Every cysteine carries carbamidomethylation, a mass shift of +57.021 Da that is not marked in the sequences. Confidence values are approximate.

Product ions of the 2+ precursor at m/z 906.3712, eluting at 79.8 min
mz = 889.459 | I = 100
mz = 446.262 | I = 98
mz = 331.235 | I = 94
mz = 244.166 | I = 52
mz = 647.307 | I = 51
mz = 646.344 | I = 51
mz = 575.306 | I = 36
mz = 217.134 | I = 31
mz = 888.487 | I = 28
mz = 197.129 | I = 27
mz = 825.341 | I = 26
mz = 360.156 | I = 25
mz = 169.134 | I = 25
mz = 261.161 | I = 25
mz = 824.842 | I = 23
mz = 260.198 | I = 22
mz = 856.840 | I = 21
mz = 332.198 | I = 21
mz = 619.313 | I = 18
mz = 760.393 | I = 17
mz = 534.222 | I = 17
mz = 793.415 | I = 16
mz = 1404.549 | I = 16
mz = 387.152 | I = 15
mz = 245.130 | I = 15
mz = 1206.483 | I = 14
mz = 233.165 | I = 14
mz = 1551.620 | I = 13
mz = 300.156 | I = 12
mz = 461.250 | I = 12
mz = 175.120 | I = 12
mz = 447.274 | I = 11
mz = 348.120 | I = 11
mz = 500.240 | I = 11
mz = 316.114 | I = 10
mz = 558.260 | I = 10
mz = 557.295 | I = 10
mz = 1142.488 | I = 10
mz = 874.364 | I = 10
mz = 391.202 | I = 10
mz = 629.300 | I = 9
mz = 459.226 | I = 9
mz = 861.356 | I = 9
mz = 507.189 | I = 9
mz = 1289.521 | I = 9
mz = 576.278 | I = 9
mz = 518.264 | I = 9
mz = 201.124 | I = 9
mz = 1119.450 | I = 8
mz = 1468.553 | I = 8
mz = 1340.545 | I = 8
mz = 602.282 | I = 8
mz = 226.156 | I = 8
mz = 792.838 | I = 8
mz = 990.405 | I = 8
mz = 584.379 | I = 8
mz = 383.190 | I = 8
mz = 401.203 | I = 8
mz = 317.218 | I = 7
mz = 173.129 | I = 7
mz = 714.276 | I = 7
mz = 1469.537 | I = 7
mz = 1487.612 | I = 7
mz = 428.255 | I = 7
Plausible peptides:
* VPFDM(ox)SEEFCYM(ox)PK 99%
Theoretical neutral mass: 1810.7252 Da
Explained intensity: 24%
Observed mass: 1810.728 Da
Order taken from the database: E8-Y11, P13-K14
Annotated peaks: y2 (244.17), y3 (391.20), y7 (990.41), y8 (1119.45), y9 (1206.48), y11 (1468.55), y13²⁺ (856.84), b2 (197.13), b4 (459.23), y2-H2O (226.16), y9-CH4SO (1142.49), y10-CH4SO (1289.52), y11-CH4SO (1404.55), y12-CH4SO (1551.62), y13-CH4SO²⁺ (824.84), b6-CH4SO (629.30), a2 (169.13), y13-CH4SO²⁺ iso1 (825.34)

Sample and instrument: Source organism: Bombyx mori. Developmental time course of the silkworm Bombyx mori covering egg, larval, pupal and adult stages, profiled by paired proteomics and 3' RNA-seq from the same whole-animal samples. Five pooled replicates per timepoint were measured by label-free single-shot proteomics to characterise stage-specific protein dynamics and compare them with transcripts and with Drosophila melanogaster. Experimental condition: material: whole animal; time: pupa, day 3 post-pupation; stage: pupa. Peptides were produced with trypsin as the protease. Acquisition details: instrument Orbitrap Exploris 480, fragmentation HCD.